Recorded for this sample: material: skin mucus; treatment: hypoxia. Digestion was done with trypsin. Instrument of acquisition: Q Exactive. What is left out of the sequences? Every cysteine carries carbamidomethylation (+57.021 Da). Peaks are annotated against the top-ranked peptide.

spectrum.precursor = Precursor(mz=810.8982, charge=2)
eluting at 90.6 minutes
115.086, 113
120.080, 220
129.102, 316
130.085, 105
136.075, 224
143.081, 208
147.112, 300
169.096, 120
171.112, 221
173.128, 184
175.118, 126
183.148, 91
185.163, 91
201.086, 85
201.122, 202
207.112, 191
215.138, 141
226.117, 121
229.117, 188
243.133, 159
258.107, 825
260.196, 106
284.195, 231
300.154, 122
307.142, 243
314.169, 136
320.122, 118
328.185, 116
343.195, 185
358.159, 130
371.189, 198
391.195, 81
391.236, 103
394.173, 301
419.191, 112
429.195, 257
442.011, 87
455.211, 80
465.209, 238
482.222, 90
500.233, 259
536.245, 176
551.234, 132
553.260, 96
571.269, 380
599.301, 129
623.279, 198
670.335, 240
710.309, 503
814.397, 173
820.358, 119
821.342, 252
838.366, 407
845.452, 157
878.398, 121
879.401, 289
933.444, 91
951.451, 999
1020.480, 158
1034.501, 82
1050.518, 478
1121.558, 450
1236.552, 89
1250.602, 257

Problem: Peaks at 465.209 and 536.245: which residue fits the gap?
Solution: For a gap of 71.036, the match is alanine (A), with residue mass 71.037.

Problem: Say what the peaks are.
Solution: {"147.112": "y1", "307.142": "y2", "394.173": "y3", "465.209": "y4", "536.245": "y5", "623.279": "y6", "710.309": "y7", "838.366": "y8", "951.451": "y9", "1050.518": "y10", "1121.558": "y11", "1250.602": "y12", "143.081": "b2", "258.107": "b3", "371.189": "b4", "500.233": "b5", "571.269": "b6", "670.335": "b7", "129.102": "y1-H2O", "130.085": "y1-NH3", "820.358": "y8-H2O", "821.342": "y8-NH3", "933.444": "y9-H2O", "482.222": "b5-H2O", "553.260": "b6-H2O", "115.086": "a2", "343.195": "a4", "171.112": "AV internal", "201.086": "EA internal", "201.122": "DL-CO internal", "215.138": "LE-CO internal", "229.117": "DL internal", "243.133": "LE internal", "284.195": "AVI internal", "300.154": "ADL internal", "314.169": "LEA internal", "358.159": "DLE internal", "429.195": "ADLE internal"}

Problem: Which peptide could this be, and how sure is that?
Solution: AADLEAVIQSSAASCK, 99%

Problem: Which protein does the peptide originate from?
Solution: E3 ubiquitin-protein ligase RNF114 (RNF114, A0A671WF75), residues 76 to 91.